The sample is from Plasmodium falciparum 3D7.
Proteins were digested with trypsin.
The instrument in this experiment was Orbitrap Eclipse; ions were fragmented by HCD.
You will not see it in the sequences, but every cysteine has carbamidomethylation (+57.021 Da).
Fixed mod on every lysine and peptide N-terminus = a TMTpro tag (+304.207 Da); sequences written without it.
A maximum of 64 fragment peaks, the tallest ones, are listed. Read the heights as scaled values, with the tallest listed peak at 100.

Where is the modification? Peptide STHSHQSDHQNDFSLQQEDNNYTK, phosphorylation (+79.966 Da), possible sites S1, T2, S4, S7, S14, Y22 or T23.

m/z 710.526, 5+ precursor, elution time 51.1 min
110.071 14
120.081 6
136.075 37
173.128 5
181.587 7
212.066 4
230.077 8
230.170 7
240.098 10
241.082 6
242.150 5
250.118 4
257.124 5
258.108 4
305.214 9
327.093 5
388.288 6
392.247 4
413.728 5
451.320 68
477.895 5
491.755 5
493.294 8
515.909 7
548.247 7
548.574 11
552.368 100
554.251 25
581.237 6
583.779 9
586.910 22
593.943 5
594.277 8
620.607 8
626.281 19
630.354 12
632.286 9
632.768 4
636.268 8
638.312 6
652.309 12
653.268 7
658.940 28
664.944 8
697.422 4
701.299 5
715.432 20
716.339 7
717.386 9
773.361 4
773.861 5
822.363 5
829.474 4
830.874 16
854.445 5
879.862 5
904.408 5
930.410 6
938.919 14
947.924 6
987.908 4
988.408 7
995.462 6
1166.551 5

Compatible with b6²⁺ at 491.755, b4 at 717.386 and b5 at 854.445: S7. Not compatible: S4. Looking at b2 at 493.294, b3 at 630.354 and b4 at 717.386, the match is with S7, not with T2. Supporting ion data: b2 at 493.294, b3 at 630.354 and b4 at 717.386. Fit: S7, not S1. Result: site S7, STHSHQS(+79.97)DHQNDFSLQQEDNNYTK.

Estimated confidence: almost certain, 99%
Peak labels:
* 110.07 = H immonium
* 120.08 = F immonium
* 136.08 = Y immonium
* 230.08 = int(ND)
* 240.10 = int(QE-H2O)
* 242.15 = int(LQ)
* 257.12 = int(QQ)
* 258.11 = int(QE)
* 305.21 = whole tag
* 392.25 = b1
* 451.32 = y1
* 491.76 = b6²⁺
* 493.29 = b2
* 548.57 = b11³⁺
* 552.37 = y2
* 583.78 = b8-H3PO4²⁺
* 586.91 = b12³⁺
* 630.35 = b3
* 632.77 = b8²⁺
* 652.31 = b9-H3PO4²⁺
* 664.94 = b14³⁺
* 697.42 = y3-H2O
* 701.30 = b9²⁺
* 715.43 = y3
* 716.34 = b10-H3PO4²⁺
* 717.39 = b4
* 773.36 = b11-H3PO4²⁺
* 773.86 = b11-H3PO4²⁺ M+1
* 829.47 = y4
* 830.87 = b12-H3PO4²⁺
* 854.45 = b5
* 879.86 = b12²⁺
* 904.41 = b13-H3PO4²⁺
* 947.92 = b14-H3PO4²⁺
* 987.91 = b14-H2O²⁺
* 988.41 = b14-NH3²⁺
* 1166.55 = b8-H3PO4